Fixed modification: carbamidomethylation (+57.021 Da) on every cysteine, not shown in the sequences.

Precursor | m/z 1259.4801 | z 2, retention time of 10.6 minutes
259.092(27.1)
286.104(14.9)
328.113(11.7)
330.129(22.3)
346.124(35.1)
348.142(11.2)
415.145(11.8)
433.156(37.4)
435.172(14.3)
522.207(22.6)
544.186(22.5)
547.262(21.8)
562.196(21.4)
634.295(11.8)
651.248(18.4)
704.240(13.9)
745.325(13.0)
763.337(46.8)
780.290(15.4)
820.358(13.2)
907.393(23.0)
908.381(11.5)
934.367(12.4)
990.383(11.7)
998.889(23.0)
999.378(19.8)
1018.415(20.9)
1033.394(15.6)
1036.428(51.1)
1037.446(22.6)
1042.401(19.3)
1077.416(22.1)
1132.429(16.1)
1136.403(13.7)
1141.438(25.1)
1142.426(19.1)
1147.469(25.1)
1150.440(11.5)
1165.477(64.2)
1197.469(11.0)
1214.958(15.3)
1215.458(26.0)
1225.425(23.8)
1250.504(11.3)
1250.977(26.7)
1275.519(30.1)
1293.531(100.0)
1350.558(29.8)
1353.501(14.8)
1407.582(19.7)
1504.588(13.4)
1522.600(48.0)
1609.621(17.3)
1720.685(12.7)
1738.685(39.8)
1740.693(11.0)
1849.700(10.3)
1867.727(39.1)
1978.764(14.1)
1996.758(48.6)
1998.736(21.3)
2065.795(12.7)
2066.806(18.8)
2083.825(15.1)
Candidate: EGGFRSEGSEEQGGDSEEESSEEA (firm, 99%)
Formula: C97H144N28O51; Calculated mass: 2516.9535 Da; Precursor mass error: -3.1 ppm; Intensity explained: 83%; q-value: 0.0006; Protein match: Small ribosomal subunit protein bS6 (rpsF, Q1D291); Position in protein: 135-158; Organism: Myxococcus xanthus; Order not fixed by the main ion series: E1-R5
Fragment assignments:
ion	m/z
internal-EE	259.09
internal-SEE-H2O	328.11
y3-H2O	330.13
internal-SEE	346.12
y3	348.14
internal-EESS	433.16
y4	435.17
y5	522.21
b5	547.26
b6	634.30
y6	651.25
b7-H2O	745.33
b7	763.34
y7	780.29
b8	820.36
b9	907.39
b18^2	934.37
b19-NH3^2	990.38
b19^2	998.89
b10-H2O	1018.42
b20-H2O^2	1033.39
b10	1036.43
b20^2	1042.40
b21-NH3^2	1077.42
b22-H2O^2	1141.44
b11-H2O	1147.47
b22^2	1150.44
b11	1165.48
b23^2	1214.96
b23^2 13C	1215.46
y12	1225.43
precursor-NH3^2	1250.98
b12-H2O	1275.52
b12	1293.53
b13	1350.56
y13	1353.50
b14	1407.58
b15-H2O	1504.59
b15	1522.60
b16	1609.62
b17-H2O	1720.69
b17	1738.69
b18-H2O	1849.70
b18	1867.73
b19-H2O	1978.76
b19	1996.76
b20-H2O	2065.80
b20-H2O 13C	2066.81
b20	2083.83

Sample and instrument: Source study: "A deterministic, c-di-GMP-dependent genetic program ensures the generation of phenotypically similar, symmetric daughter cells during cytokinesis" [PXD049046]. The sample comes from Myxococcus xanthus. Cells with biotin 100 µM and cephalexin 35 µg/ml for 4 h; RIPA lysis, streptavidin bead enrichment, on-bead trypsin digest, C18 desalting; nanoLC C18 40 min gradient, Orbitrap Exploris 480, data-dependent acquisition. Sample conditions: material: cells; treatment: biotin 100 µM and cephalexin 35 µg/ml; time: 4 h; medium: 1% CTT liquid medium; extract: streptavidin enrichment of biotinylated proteins, on-bead tryptic digest. Proteins were cut into peptides with trypsin. The spectra come from Orbitrap Exploris 480, and fragmentation was by HCD.